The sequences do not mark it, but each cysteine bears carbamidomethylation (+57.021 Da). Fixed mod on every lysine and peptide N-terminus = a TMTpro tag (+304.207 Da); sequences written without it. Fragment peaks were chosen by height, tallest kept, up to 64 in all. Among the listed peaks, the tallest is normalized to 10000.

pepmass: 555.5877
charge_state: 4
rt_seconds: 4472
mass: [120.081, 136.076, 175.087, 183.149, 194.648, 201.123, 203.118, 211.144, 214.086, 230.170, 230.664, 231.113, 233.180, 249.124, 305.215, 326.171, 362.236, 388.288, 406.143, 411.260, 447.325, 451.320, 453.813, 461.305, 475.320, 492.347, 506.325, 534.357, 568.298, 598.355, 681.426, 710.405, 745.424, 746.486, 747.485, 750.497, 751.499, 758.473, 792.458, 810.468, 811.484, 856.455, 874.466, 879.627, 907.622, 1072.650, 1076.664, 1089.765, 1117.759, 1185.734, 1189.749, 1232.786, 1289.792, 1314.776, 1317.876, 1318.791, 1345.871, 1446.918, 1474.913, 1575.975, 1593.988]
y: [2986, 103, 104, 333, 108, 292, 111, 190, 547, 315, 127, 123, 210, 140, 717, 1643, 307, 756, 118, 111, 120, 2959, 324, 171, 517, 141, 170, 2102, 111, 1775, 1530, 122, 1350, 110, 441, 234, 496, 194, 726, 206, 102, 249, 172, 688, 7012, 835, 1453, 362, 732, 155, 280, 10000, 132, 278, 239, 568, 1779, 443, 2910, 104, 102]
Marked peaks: 1232.786 [b6]; 907.622 [b3]; 120.081 [imm. F]; 451.320 [y1]; 1474.913 [b8]; 534.357 [y2-CH4SO]; 1345.871 [b7]; 598.355 [y2]; 326.171 [int PLD]; 681.426 [y3-CH4SO]; 745.424 [y3]; 1117.759 [b5]; 305.215 [intact tag]; 879.627 [a3]; 475.320 [b2]; 1446.918 [a8]; 1089.765 [a5]; 183.149 [int PL-CO]; 362.236 [b1]; 856.455 [y4-H2O]; 1317.876 [a7]; 810.468 [y4-CH4SO]; 758.473 [int KPLD]; 211.144 [int PL]; 874.466 [y4]; 447.325 [a2]; 568.298 [int PLDIE]
Peptide call: GLKPLDIEFM(+15.99)K - 99%
Molecular formula: C84[13C]21H174N16[15N]6O26S
Explained intensity: 80%
Observed mass: 2218.322 Da

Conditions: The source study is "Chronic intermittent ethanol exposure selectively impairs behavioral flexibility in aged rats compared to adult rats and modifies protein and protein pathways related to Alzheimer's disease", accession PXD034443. This sample is of Rattus norvegicus origin. Recorded for this sample: material: hippocampus; time: aged (70 weeks old at start); tmt mix: ethanol gavage and water gavage rats; fraction: 14. Proteolysis: trypsin. The peptides were measured on Q Exactive HF.